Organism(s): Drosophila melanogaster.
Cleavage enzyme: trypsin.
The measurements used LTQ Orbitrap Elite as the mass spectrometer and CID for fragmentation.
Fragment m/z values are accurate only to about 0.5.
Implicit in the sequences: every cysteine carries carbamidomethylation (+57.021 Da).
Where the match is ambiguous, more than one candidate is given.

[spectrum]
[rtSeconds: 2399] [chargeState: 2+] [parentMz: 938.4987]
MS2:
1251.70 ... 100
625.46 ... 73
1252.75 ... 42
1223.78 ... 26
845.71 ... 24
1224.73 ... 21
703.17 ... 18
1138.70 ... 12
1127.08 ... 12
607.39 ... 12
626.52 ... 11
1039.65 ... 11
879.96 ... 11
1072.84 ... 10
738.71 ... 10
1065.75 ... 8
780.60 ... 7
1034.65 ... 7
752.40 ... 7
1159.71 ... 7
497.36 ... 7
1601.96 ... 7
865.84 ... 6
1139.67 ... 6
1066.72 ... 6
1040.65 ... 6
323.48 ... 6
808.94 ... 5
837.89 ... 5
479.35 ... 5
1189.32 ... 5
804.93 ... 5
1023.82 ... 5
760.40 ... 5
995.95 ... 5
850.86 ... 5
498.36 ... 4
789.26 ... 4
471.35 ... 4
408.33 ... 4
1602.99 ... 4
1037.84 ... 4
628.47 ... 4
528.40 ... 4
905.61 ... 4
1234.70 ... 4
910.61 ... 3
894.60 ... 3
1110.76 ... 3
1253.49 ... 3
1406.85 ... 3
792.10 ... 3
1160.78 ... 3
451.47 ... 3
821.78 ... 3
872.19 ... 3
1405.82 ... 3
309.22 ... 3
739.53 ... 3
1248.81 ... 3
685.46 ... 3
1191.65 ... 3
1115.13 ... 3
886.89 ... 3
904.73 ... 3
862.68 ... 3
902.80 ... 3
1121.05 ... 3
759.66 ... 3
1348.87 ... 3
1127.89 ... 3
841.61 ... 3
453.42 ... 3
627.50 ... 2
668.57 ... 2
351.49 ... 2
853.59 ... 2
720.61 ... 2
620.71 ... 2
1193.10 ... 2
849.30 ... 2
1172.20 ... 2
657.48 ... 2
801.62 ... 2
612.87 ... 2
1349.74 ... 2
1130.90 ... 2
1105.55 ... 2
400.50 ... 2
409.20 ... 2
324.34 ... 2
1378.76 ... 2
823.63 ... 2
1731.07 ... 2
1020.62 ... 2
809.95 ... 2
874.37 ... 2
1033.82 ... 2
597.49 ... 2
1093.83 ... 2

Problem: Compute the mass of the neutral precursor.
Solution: It is 1874.983 Da, since (m/z − 1.00728) × 2 gives that value.

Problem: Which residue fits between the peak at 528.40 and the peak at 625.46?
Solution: The spacing comes out at 97.06. That corresponds to proline (P), residue mass 97.05.

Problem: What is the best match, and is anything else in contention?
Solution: GEIGDRGPAGEVIPGPVGAK [very high]

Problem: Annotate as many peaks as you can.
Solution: b13 at 1251.70, y7 at 625.46, b13 M+1 at 1252.75, a13 at 1223.78, y18 2+ at 845.71, y15 2+ at 703.17, b12 at 1138.70, y7-H2O at 607.39, y7 M+1 at 626.52, b11 at 1039.65, y8 at 738.71, b17 at 1601.96, b12 M+1 at 1139.67, b11 M+1 at 1040.65, y11 at 1023.82, y5 at 471.35, b17 M+1 at 1602.99, b6 at 628.47, y6 at 528.40, b13-NH3 at 1234.70, b10 at 910.61, b15 M+1 at 1406.85, b15 at 1405.82, y8 M+1 at 739.53, y14 at 1248.81, b7 at 685.46, b14 at 1348.87, y5-H2O at 453.42, b7-NH3 at 668.57, b9 at 853.59, y8-H2O at 720.61, a7 at 657.48, b14 M+1 at 1349.74